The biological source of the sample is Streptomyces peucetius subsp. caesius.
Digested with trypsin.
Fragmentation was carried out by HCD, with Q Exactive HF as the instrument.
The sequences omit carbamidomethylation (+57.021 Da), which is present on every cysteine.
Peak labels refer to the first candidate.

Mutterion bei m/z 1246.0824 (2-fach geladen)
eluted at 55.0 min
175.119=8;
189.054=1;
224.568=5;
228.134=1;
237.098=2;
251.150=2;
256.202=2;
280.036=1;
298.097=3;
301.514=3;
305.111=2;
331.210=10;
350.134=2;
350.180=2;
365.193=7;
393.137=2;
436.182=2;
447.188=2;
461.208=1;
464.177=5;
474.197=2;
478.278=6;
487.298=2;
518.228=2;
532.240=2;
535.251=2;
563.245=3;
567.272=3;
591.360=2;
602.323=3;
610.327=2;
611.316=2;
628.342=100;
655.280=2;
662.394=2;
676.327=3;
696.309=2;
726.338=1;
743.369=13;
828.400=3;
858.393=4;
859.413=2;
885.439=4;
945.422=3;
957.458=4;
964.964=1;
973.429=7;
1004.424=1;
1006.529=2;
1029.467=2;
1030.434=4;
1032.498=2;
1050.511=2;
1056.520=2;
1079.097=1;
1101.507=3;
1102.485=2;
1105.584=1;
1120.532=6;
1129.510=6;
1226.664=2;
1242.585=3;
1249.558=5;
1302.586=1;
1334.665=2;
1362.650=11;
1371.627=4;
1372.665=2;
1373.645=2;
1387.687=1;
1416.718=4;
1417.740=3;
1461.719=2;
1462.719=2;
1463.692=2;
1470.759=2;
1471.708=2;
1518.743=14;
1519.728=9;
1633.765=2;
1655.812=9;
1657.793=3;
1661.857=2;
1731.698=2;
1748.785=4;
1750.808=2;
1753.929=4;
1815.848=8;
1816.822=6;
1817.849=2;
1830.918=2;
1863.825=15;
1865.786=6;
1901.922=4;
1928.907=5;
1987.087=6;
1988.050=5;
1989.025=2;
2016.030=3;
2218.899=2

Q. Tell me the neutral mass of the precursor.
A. 2490.150 Da, obtained as 2 × (m/z − 1.00728).

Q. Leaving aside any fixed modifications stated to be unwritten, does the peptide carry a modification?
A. No, none.

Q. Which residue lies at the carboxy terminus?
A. It is arginine (R).

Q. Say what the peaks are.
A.
| m/z | ion |
|---|---|
| 175.12 | y1 |
| 298.10 | int(CH) |
| 331.21 | y3 |
| 350.13 | int(YDA) |
| 393.14 | b4 |
| 436.18 | a5 |
| 464.18 | b5 |
| 535.25 | a6 |
| 563.25 | b6 |
| 610.33 | y6-H2O |
| 611.32 | y6-NH3 |
| 628.34 | y6 |
| 676.33 | b7 |
| 726.34 | y7-NH3 |
| 743.37 | y7 |
| 828.40 | y15++ |
| 858.39 | y8 |
| 945.42 | a9 |
| 957.46 | y9 |
| 964.96 | y17++ |
| 973.43 | b9 |
| 1030.43 | b10 |
| 1101.51 | a11 |
| 1120.53 | y10 |
| 1129.51 | b11 |
| 1242.59 | b12 |
| 1249.56 | y11 |
| 1362.65 | y12 |
| 1371.63 | b13 |
| 1461.72 | y13 |
| 1462.72 | y13 M+1 |
| 1518.74 | y14 |
| 1633.77 | b15 |
| 1655.81 | y15 |
| 1748.79 | b16 |
| 1815.85 | y16 |
| 1863.83 | b17 |
| 1928.91 | y17 |

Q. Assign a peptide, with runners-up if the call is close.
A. GGYDAVLCHGVLEYVDDPAEGVR
Reliability: 0.99

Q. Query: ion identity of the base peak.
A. Peak at m/z 628.342, assigned y6: the last 6 residues (PAEGVR), charge 1+.

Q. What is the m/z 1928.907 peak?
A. That's y17 at m/z 1928.907, in other words the last 17 residues (LCHGVLEYVDDPAEGVR), charge 1+.